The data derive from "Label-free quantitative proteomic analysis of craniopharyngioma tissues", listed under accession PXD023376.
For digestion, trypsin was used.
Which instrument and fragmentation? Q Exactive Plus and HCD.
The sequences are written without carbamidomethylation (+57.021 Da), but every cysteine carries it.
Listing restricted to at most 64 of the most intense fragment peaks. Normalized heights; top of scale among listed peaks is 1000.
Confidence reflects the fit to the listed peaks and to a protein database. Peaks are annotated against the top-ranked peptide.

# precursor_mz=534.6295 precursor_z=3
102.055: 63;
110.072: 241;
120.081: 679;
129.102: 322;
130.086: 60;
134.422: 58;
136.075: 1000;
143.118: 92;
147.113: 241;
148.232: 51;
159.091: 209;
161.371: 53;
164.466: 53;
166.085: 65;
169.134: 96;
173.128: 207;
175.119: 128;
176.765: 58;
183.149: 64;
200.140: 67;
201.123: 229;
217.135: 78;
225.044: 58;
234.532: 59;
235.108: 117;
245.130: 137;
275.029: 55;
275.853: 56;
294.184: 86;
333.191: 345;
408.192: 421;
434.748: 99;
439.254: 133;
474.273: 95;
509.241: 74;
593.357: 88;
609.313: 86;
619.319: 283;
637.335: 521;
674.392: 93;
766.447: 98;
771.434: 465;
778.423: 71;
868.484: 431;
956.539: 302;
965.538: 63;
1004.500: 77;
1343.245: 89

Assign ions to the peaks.
y1 = 147.11, y2 = 333.19, y5 = 674.39, y6 = 771.43, y7 = 868.48, y7²⁺ = 434.75, y8 = 965.54, b4 = 474.27, b5 = 637.34, y1-H2O = 129.10, y1-NH3 = 130.09, b5-H2O = 619.32, int(PF-CO) = 217.14, int(PF) = 245.13, int(PFY) = 408.19, int(PLLD) = 439.25, int(TPFY) = 509.24, immonium F = 120.08, immonium Y = 136.08, immonium W = 159.09

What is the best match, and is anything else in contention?
KTPFYPPPLLDWK
Probability correct: 99%